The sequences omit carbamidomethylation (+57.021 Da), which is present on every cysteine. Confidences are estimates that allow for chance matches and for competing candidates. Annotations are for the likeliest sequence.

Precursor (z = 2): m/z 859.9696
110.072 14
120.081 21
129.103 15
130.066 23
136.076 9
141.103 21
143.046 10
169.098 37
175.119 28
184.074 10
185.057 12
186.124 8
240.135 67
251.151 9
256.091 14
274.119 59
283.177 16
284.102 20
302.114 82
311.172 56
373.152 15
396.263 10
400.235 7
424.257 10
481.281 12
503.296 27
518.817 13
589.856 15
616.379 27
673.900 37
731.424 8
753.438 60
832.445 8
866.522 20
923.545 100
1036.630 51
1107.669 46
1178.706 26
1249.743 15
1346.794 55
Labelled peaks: 175.119 y(1); 503.296 y(4); 616.379 y(5); 753.438 y(6); 866.522 y(7); 923.545 y(8); 1036.630 y(9); 518.817 y(9)^2+; 1107.669 y(10); 1178.706 y(11); 589.856 y(11)^2+; 1249.743 y(12); 1346.794 y(13); 673.900 y(13)^2+; 302.114 b(2); 373.152 b(3); 284.102 b(2)-18; 274.119 a(2); 141.103 int(AP-28); 169.098 int(AP); 240.135 int(APA); 251.151 int(LH); 311.172 int(APAA); 424.257 int(PAAAL); 481.281 int(PAAALG); 110.072 imm. H
Best hit: DWAPAAALGLHLTQVR (99%)
Chemical formula: C78H123N23O21
Monoisotopic mass: 1717.9264 Da
Bond coverage: 12 of 15
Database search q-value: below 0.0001
Protein: Methyltransferase (NCU05301, Q7S8Z9)
Order taken from the database: D1-W2, T13-V15

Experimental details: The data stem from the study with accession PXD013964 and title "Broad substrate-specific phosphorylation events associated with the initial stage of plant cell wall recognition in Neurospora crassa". The sample is from Neurospora crassa. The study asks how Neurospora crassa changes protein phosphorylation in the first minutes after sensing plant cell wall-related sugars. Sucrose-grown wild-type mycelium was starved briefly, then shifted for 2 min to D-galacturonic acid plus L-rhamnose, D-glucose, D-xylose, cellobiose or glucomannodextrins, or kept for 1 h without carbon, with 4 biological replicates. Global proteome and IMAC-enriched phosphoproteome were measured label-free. Recorded for this sample: strain: FGSC 2489; genotype: wild type; medium: Vogel's salts, pre-grown on 2% sucrose; treatment: D-xylose; dose: 2 mM; time: 2 minute. Cleaved with trypsin. Source instrument: Q Exactive.